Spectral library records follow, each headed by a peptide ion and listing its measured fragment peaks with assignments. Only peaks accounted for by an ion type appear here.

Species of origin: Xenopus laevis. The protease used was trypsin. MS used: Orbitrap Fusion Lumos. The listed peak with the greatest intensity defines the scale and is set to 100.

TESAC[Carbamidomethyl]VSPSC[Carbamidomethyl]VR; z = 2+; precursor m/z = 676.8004
(133.043 9.8) [immonium C(cam)]
(175.119 12.4) [y1]
(185.092 30.1) [internal SP]
(203.102 35.5) [a2]
(231.097 40.6) [b2]
(300.119 13.7) [b3-18]
(318.129 17.1) [b3]
(319.109 10.0) [internal SAC[Carbamidomethyl]]
(371.156 17.8) [b4-18]
(618.304 57.6) [y5]
(630.249 9.0) [b6-18]
(705.336 100.0) [y6]
(804.402 41.7) [y7]
(964.429 47.3) [y8]
(1035.471 17.1) [y9]
(1122.495 29.2) [y10]
Estimated confidence: near certain, 99%

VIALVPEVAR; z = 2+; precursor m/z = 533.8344
(102.054 2.3) [immonium E]
(157.134 8.2) [internal IA-28]
(175.119 10.7) [y1]
(185.128 19.8) [internal IA]
(185.165 100.0) [a2]
(213.160 55.7) [b2]
(284.197 49.3) [b3]
(345.225 7.0) [y3]
(369.285 9.8) [a4]
(397.280 14.8) [b4]
(571.320 44.6) [y5]
(670.391 12.4) [y6]
(783.474 11.1) [y7]
(854.510 32.9) [y8]
Estimated confidence: near certain, 99%

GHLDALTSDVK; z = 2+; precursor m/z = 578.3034
(110.071 6.6) [immonium H]
(129.102 12.9) [y1-18]
(130.086 6.7) [y1-17]
(147.112 21.0) [y1]
(167.093 20.8) [a2]
(195.087 100.0) [b2]
(229.153 4.5) [y2-17]
(246.181 33.7) [y2]
(308.171 20.5) [b3]
(423.200 9.4) [b4]
(448.238 6.0) [y4]
(494.236 10.1) [b5]
(549.289 6.7) [y5]
(607.325 8.4) [b6]
(733.405 9.2) [y7]
(848.430 35.4) [y8]
(910.426 15.0) [b9]
(961.520 33.4) [y9]
(1009.493 4.7) [b10]
Estimated confidence: near certain, 99%

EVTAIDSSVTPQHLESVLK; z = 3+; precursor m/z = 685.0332
(101.071 8.1) [immonium Q]
(102.055 14.5) [a1]
(129.102 15.9) [y1-18]
(130.086 9.8) [y1-17]
(145.097 15.5) [internal TA-28]
(147.113 30.4) [y1]
(157.133 11.5) [internal AI-28]
(173.092 37.8) [internal TA]
(185.128 8.1) [internal AI]
(201.123 100.0) [a2]
(211.108 18.9) [b2-18]
(226.119 7.3) [internal PQ]
(229.118 39.2) [b2]
(260.197 33.9) [y2]
(312.155 36.4) [b3-18]
(330.165 9.2) [b3]
(383.193 41.4) [b4-18]
(401.202 12.3) [b4]
(446.297 7.8) [y4]
(525.801 26.2) [y9^2]
(576.326 18.3) [y10^2]
(669.376 11.7) [y12^2]
(688.421 6.7) [y6]
(712.891 18.0) [y13^2]
(713.394 23.0) [y13^2 iso1]
(761.391 9.2) [y14-18^2]
(770.404 43.6) [y14^2]
(825.474 9.7) [y7]
(826.948 22.9) [y15^2]
(912.995 6.7) [y17^2]
(1050.592 64.8) [y9]
(1151.638 41.0) [y10]
Estimated confidence: near certain, 99%